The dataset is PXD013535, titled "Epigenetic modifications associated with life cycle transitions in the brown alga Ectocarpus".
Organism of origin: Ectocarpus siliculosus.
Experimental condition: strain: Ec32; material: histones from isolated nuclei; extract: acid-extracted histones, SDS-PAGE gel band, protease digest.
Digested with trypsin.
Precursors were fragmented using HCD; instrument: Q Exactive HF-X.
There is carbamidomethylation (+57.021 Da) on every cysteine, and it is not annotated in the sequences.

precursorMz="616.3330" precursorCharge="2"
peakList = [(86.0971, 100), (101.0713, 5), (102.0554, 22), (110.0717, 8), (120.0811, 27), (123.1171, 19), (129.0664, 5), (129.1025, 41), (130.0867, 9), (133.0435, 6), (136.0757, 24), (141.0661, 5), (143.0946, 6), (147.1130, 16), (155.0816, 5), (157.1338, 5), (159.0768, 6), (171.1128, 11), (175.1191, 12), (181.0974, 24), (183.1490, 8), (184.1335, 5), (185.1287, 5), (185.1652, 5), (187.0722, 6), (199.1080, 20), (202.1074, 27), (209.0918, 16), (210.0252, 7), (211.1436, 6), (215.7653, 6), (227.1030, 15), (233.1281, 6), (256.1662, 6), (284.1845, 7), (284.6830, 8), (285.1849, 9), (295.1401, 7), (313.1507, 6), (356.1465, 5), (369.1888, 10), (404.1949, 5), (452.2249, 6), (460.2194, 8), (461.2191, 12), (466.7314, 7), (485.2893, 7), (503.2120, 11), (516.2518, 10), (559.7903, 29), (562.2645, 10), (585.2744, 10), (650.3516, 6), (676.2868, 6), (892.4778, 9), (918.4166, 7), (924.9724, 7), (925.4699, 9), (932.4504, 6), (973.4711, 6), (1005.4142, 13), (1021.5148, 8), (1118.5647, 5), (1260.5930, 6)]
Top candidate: IPEEIFLNEK [leaning]
Explained peaks:
- Imm-L/I, 86.10
- Imm-E, 102.06
- Imm-F, 120.08
- y1-18, 129.10
- y1-17, 130.09
- y1, 147.11
- a2, 183.15
- b2, 211.14
- internal-PEE, 356.15
- y9^2+, 559.79
- y5, 650.35
- y7, 892.48
- y8, 1021.51
- y9, 1118.56